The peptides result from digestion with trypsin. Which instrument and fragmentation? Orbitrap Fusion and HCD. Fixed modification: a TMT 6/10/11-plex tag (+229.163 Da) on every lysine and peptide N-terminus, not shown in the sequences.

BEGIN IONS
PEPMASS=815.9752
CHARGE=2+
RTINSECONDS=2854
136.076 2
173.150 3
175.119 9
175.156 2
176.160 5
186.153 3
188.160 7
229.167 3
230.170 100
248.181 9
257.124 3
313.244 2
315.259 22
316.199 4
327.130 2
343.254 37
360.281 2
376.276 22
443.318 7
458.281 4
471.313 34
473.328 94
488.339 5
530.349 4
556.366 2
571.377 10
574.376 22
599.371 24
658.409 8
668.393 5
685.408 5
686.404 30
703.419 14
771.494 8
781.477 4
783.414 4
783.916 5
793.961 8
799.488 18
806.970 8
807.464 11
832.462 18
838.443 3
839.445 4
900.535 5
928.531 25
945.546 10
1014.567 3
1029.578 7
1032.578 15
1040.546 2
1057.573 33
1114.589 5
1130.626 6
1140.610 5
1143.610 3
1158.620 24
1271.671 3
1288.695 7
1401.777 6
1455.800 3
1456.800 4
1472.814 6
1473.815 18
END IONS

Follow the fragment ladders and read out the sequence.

Neutral precursor mass: 1629.936 Da, from m/z 815.9752 at charge 2+.

The y series is read from the C-terminus and starts from water plus a proton (19.018):
y1 376.276: +357.258 = K(+229.16)
y2 473.328: +97.052 = P
y3 574.376: +101.048 = T
y4 703.419: +129.043 = E
y5 832.462: +129.043 = E
y6 945.546: +113.084 = L/I
y7 1032.578: +87.032 = S
y9 1288.695: +256.117 = a gap consistent with Q + Q
Last y ion to MH+: 342.25 = L/I with the terminal +229.16

b ions in order from the N-terminus, measured from a proton (1.007):
b1 343.254: +342.247 = L/I with the terminal +229.16
b2 471.313: +128.059 = Q
b3 599.371: +128.058 = Q
b4 686.404: +87.033 = S
b5 799.488: +113.084 = L/I
b6 928.531: +129.043 = E
b7 1057.573: +129.042 = E
b8 1158.620: +101.047 = T
Gap from the last b ion to MH+ - H2O: 454.31 = maybe K(+229.16) + P; order not shown

LQQSIEETPK, calculated mass 1629.934 Da, is the peptide that was matched. These steps cannot tell L from I.

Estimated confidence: near certain
Identified fragments:
230.170: cleaved tag
257.124: QQ internal
315.259: a1
343.254: b1
376.276: y1
443.318: a2
471.313: b2
473.328: y2
556.366: y3-H2O
571.377: a3
574.376: y3
599.371: b3
658.409: a4
668.393: b4-H2O
685.408: y4-H2O
686.404: b4
703.419: y4
771.494: a5
781.477: b5-H2O
799.488: b5
806.970: precursor-H2O 2+
807.464: precursor-NH3 2+
832.462: y5
900.535: a6
928.531: b6
945.546: y6
1014.567: y7-H2O
1029.578: a7
1032.578: y7
1040.546: b7-NH3
1057.573: b7
1130.626: a8
1140.610: b8-H2O
1143.610: y8-NH3
1158.620: b8
1271.671: y9-NH3
1288.695: y9